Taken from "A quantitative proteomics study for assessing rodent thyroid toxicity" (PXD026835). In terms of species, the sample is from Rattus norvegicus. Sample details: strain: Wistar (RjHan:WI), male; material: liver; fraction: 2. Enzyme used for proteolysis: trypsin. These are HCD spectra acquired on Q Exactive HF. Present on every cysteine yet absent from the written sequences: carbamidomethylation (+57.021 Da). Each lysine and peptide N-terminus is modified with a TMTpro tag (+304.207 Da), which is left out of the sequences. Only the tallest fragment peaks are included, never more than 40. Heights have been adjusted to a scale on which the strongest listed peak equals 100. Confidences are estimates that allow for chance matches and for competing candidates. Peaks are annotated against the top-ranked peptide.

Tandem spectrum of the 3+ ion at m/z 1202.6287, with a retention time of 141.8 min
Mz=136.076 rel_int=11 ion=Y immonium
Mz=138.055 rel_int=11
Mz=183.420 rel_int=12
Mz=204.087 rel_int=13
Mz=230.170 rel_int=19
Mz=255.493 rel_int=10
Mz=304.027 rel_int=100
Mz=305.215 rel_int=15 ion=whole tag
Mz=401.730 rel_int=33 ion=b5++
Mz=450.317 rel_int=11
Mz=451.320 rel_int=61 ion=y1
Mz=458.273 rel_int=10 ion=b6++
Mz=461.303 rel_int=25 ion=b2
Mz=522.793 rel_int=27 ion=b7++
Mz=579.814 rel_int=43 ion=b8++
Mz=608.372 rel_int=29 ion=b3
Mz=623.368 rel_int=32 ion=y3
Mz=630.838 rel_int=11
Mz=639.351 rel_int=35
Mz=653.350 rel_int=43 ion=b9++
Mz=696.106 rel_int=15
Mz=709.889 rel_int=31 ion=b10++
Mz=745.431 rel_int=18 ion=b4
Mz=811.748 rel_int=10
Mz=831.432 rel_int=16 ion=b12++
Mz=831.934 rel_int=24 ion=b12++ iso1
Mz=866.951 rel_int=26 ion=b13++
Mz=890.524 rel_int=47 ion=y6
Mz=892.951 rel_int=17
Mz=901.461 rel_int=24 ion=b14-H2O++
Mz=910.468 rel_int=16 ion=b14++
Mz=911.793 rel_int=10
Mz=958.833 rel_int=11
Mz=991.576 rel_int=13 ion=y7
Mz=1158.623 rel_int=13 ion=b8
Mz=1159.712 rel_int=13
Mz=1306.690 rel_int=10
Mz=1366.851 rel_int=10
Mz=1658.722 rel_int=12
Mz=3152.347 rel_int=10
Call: GVFHGIENFINEASYMSILGMTPGLGDK 99%
Formula: C150[13C]14H255N35[15N]4O47S2 | Calculated mass: 3604.8555 Da | Protein match: Glutamate dehydrogenase 1, mitochondrial (Glud1, P10860) | Protein positions: 275-302 | Organism: Rattus norvegicus